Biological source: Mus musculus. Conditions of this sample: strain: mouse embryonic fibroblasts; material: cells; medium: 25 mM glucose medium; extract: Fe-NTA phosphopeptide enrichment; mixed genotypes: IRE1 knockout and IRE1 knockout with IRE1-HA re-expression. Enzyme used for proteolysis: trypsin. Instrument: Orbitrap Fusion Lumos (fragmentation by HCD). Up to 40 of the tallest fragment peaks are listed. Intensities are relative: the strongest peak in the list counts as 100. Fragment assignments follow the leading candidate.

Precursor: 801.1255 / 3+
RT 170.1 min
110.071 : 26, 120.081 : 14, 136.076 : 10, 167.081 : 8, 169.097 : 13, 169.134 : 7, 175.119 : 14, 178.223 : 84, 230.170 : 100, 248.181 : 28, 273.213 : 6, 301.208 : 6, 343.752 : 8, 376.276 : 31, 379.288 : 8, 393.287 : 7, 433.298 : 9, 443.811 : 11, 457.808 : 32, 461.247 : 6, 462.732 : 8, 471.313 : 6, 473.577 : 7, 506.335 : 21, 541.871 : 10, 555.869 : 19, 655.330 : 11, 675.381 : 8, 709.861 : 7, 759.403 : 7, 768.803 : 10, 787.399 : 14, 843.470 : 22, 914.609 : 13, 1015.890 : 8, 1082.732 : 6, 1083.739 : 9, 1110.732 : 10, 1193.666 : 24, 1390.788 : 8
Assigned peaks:
ion	m/z
y1	175.119
y5	461.247
y7	675.381
y9	843.470
b2 2+	343.752
b3 2+	393.287
b4	914.609
b4 2+	457.808
b5 2+	506.335
b6	1110.732
b6 2+	555.869
y13-H3PO4	1193.666
a6	1082.732
tag ion	230.170
Matches:
- (tmt)-VK(tmt)VEPVPAIS(ph)PATLGAASR (99%)
Elemental formula: C99[13C]8H184N25[15N]2O32P; Monoisotopic mass: 2400.3547 Da; Mass error: -0.0 ppm; Share of listed intensity explained: 44%; Backbone bonds with an ion: 9 of 18; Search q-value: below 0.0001; Protein's organism: Mus musculus; Observed mass: 2400.355 Da; Order not shown by the fragments: V1-K2, P7-S10, P11-A12, T13-L14, G15-S18